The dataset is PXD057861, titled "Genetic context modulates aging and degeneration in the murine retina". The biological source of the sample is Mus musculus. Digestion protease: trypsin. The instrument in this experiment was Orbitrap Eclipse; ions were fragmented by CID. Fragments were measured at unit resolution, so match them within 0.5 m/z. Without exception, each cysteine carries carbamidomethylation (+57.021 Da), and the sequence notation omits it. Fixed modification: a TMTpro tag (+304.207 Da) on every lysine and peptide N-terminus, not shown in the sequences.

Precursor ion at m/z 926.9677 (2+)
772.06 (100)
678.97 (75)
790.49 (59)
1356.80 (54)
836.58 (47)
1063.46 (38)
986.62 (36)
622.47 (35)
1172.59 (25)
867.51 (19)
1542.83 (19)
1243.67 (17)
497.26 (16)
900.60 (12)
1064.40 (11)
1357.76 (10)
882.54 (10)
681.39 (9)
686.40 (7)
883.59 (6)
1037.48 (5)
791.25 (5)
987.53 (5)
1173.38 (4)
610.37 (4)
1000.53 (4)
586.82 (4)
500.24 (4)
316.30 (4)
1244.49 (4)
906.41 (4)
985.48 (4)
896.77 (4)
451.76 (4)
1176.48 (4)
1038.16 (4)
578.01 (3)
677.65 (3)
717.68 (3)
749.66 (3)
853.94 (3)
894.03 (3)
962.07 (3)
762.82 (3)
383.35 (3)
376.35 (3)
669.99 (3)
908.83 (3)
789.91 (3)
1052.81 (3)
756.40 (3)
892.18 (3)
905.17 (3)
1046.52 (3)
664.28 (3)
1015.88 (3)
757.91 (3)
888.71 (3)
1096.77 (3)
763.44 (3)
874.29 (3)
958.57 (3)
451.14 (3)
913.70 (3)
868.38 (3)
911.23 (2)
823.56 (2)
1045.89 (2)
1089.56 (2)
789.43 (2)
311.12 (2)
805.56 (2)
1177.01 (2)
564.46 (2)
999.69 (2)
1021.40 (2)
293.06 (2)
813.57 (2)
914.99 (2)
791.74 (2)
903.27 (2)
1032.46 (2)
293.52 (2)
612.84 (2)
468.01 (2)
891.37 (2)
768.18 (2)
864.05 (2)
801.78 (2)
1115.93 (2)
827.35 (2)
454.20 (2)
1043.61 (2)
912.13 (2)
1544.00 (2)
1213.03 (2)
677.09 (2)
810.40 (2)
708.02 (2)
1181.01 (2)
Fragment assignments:
mz,ion
311.12,y2
497.26,y3
610.37,y4
681.39,y5
810.40,y6
867.51,y7
1063.46,y9
376.35,b1
790.49,b5
986.62,b7
1043.61,b8
1172.59,b9
1243.67,b10
1356.80,b11
1542.83,b12
958.57,a7
868.38,y7 isotope
987.53,b7 isotope
1064.40,y9 isotope
1244.49,b10 isotope
1357.76,b11 isotope
1544.00,b12 isotope
Proposed peptides:
#1 ADADLPVGEALWEY (very strong, 99%)
Molecular formula: C79[13C]7H126N16[15N]2O27
Intensity explained: 41%
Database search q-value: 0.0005
Protein: Fascin-2 (Fscn2, Q32M02)
Species: Mus musculus
Measured neutral mass: 1851.921 Da
Residues the ladder does not order: D2-L5, P6-V7, E13-Y14